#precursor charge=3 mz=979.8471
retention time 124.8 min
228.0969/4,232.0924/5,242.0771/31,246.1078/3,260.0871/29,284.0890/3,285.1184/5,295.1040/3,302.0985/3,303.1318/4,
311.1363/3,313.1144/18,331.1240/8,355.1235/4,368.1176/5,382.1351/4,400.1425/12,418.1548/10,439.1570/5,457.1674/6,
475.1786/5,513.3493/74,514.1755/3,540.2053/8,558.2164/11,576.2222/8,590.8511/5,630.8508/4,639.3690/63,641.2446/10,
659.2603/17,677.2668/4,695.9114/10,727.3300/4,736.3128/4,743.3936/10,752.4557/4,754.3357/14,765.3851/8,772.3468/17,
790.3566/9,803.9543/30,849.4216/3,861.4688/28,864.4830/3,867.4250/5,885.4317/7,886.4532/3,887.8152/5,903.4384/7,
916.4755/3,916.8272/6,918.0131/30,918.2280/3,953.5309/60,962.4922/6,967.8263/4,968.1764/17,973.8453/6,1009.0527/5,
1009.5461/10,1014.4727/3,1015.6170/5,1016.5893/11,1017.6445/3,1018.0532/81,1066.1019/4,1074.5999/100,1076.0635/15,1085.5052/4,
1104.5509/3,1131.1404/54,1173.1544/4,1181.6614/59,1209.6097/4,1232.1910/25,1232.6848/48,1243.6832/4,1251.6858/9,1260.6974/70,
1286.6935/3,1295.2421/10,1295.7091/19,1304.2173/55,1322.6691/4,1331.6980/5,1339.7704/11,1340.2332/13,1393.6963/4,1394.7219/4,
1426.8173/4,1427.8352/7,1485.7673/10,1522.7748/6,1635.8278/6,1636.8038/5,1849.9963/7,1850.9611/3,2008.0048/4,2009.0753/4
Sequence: DGSASGTTLLEALDCILPPTRPTDKPLR
Est. probability: 99%
Error: -2.8 ppm | Explained intensity: 77% | Bonds covered: 17 of 27 | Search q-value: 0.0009 | Measured neutral mass: 2936.519 Da | Residues the ladder does not order: D1-S3, P19-D24, K25-R28
Fragment ions:
228.0969	SAS-H2O internal
232.0924	a3
242.0771	b3-H2O
246.1078	SAS internal
260.0871	b3
303.1318	a4
313.1144	b4-H2O
331.1240	b4
400.1425	b5-H2O
418.1548	b5
457.1674	b6-H2O
475.1786	b6
513.3493	y4
558.2164	b7-H2O
576.2222	b7
590.8511	y10 2+
630.8508	y11-NH3 2+
639.3690	y11 2+
659.2603	b8-H2O
677.2668	b8
695.9114	y12 2+
752.4557	y13 2+
772.3468	b9-H2O
790.3566	b9
803.9543	y14 2+
861.4688	y15 2+
885.4317	b10-H2O
903.4384	b10
918.0131	y16 2+
953.5309	y17 2+
973.8453	p-H2O 3+
1009.0527	y18-H2O 2+
1009.5461	y18-NH3 2+
1014.4727	b11-H2O
1018.0532	y18 2+
1074.5999	y19 2+
1085.5052	b12-H2O
1131.1404	y20 2+
1173.1544	y21-NH3 2+
1181.6614	y21 2+
1232.1910	y22 2+
1232.6848	y22 2+ isotope
1251.6858	y23-H2O 2+
1260.6974	y23 2+
1295.7091	y24-NH3 2+
1304.2173	y24 2+

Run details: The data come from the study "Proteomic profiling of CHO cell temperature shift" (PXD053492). Species sampled: Cricetulus griseus. The study asks how lowering culture temperature changes the proteome of a monoclonal antibody-producing CHO-K1 cell line. Shake-flask cultures were grown at 37 °C, and after 48 h some flasks were shifted to 31 °C while the others stayed at 37 °C. Cells were sampled for label-free LC-MS/MS proteomics. Sample conditions: strain: CHO-K1 (monoclonal antibody producing); material: cells; medium: SFM-II; treatment: 37 °C (no shift). The sample was digested using trypsin. For these measurements the instrument was Orbitrap Eclipse and fragmentation was done by HCD.